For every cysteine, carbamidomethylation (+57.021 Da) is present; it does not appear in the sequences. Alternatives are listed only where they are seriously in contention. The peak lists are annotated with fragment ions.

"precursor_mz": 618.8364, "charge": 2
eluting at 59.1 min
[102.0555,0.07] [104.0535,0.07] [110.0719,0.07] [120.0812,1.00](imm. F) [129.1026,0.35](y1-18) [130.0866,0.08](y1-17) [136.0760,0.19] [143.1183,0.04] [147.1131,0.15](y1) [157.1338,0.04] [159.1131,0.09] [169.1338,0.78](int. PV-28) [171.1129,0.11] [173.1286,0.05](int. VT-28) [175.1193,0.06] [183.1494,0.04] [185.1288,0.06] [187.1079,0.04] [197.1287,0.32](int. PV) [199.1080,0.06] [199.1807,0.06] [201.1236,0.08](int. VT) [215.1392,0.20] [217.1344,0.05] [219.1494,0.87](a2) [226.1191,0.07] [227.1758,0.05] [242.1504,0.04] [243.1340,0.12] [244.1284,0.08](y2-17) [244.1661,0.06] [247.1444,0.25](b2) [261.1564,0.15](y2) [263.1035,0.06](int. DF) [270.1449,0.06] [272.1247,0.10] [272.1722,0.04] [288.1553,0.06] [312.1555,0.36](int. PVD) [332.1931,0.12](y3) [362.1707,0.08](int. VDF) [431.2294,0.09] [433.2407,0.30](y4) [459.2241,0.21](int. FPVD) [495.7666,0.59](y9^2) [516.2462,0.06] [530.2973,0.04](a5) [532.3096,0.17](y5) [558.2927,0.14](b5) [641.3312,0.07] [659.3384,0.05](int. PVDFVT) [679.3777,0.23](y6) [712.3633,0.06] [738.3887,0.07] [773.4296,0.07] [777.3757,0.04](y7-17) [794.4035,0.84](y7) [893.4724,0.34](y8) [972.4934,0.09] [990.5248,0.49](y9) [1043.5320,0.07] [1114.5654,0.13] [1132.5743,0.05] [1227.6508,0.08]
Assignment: VFPVDFVTANK, almost certain
Modifications: none; Elemental formula: C59H89N13O16; Theoretical neutral mass: 1235.6550 Da; Error: +2.6 ppm; Cleavages seen: 9 of 10; Protein match: Phosphoglycerate kinase (LOC116299999, A0A6P8IBD6); Location: 279-289; Neutral mass: 1235.658 Da

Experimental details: The sample material stems from Actinia fragacea. Recorded for this sample: extract: SDT buffer protein extract, trypsin digest. The proteins underwent trypsin digestion. MS/MS on Q Exactive HF, fragmentation by HCD.